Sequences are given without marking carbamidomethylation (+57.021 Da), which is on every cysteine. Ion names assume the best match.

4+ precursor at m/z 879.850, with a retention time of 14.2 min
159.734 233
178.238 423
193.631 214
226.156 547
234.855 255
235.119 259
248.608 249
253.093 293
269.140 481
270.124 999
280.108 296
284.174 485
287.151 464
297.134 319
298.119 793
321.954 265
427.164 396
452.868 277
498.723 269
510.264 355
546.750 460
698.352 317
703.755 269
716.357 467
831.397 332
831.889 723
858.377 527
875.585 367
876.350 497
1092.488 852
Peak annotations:
284.174	y(2)
510.264	y(4)
698.352	y(6)
858.377	y(7)
1092.488	y(9)
546.750	y(9)²⁺
716.357	y(12)²⁺
297.134	b(2)-H2O
298.119	b(2)-NH3
427.164	b(3)-NH3
287.151	a(2)
875.585	p-NH3⁴⁺
226.156	int PK
235.119	int PH
253.093	int HD
First choice: QWECDGENDCHDHSDEAPKNPHCTSPEHK
Chance of being right: 60%

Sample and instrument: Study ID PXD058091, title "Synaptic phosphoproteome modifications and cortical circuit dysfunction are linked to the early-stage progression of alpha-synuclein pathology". The sample derives from Mus musculus. Mice were injected in the cortex or striatum with mouse alpha-synuclein preformed fibrils (PFFs) or monomeric alpha-synuclein as control to model early synucleinopathy. Phosphoproteomics of sensorimotor cortex homogenates 3 months post-injection compares PFF- versus monomer-injected animals for each injection site. The sample: strain: C57; material: sensorimotor cortex homogenate; treatment: alpha-synuclein preformed fibrils; time: 3 months post-injection; extract: phosphopeptide enrichment (PolyMAC). Enzyme used for proteolysis: trypsin. The fragmentation method was HCD, and the measurements were made on Orbitrap Fusion Lumos.